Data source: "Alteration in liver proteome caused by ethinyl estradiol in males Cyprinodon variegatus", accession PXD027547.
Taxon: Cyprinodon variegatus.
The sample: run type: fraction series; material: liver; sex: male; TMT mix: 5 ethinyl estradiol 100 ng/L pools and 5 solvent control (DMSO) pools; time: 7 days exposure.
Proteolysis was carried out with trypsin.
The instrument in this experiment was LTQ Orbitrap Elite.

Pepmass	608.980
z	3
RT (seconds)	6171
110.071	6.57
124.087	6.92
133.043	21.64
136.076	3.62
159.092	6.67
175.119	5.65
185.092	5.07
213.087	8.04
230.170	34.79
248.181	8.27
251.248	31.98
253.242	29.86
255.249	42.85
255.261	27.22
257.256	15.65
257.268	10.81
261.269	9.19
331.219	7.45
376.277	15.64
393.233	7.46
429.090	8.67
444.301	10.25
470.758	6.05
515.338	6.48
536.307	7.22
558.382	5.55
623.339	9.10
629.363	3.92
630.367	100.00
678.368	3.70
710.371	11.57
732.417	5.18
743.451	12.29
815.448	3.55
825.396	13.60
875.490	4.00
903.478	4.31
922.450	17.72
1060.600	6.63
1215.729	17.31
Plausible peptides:
1) (+229.16)-TIADLC(+57.02)PDSSC(+57.02)K(+229.16), firm, 99%
PTMs: a TMT 6/10/11-plex tag on the N-terminus, carbamidomethylation on C6, carbamidomethylation on C11 and a TMT 6/10/11-plex tag on K12; Elemental formula: C70[13C]8H131N17[15N]2O26S2; Explained intensity: 49%; Residues whose order the peaks leave open: none
Labelled peaks:
376.277  y1+
536.307  y2+
623.339  y3+
710.371  y4+
825.396  y5+
922.450  y6+
331.219  b1+
444.301  b2+
515.338  b3+
630.367  b4+
743.451  b5+
903.478  b6+
875.490  a6+
133.043  Imm-C(cam)
230.170  whole tag